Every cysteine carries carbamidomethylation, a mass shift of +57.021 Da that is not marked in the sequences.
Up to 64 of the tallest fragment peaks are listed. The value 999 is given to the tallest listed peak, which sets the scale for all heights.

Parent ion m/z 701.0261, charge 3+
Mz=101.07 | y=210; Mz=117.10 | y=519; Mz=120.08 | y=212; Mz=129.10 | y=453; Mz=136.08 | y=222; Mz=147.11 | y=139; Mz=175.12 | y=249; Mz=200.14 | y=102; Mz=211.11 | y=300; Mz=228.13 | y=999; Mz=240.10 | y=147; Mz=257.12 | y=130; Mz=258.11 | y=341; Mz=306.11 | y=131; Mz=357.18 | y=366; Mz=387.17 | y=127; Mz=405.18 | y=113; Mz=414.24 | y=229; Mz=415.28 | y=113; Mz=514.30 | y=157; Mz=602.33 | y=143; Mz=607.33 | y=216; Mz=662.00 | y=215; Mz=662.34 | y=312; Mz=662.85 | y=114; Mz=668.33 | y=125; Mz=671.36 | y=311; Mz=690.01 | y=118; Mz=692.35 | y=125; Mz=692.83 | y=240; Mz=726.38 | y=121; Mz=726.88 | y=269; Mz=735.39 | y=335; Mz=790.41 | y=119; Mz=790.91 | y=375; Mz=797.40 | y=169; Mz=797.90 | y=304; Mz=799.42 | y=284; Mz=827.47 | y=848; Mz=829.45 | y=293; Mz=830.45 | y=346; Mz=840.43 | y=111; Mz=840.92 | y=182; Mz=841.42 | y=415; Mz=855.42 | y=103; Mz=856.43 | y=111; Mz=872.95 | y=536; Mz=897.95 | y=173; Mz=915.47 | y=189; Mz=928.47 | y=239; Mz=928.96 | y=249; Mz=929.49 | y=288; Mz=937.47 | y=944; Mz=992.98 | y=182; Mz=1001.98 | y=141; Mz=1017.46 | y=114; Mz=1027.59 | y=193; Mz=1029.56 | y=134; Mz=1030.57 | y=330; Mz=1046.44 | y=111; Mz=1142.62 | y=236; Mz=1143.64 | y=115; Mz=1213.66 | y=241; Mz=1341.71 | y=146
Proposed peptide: VQEFQQQADSLPKNIAER
P(correct): 99%
Alternative assignments: none
Modifications: none; Precursor mass error: -1.7 ppm; Intensity explained: 61%; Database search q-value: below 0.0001; Observed mass: 2100.056 Da
Marked peaks: 175.12 = y1, 602.33 = y5, 827.47 = y7, 414.24 = y7(2+), 1027.59 = y9, 514.30 = y9(2+), 1142.62 = y10, 1213.66 = y11, 607.33 = y11(2+), 1341.71 = y12, 671.36 = y12(2+), 735.39 = y13(2+), 799.42 = y14(2+), 872.95 = y15(2+), 937.47 = y16(2+), 228.13 = b2, 357.18 = b3, 662.85 = y12-NH3(2+), 726.38 = y13-H2O(2+), 726.88 = y13-NH3(2+), 790.41 = y14-H2O(2+), 790.91 = y14-NH3(2+), 928.47 = y16-H2O(2+), 928.96 = y16-NH3(2+), 992.98 = y17-NH3(2+), 211.11 = b2-NH3, 855.42 = b15-NH3(2+), 200.14 = a2, 240.10 = int QE-H2O, 257.12 = int QQ, 258.11 = int QE, 387.17 = int QEF-H2O, 405.18 = int QEF, 101.07 = imm. Q, 120.08 = imm. F

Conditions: The peptides result from digestion with trypsin. Setup: Orbitrap Exploris 480, HCD.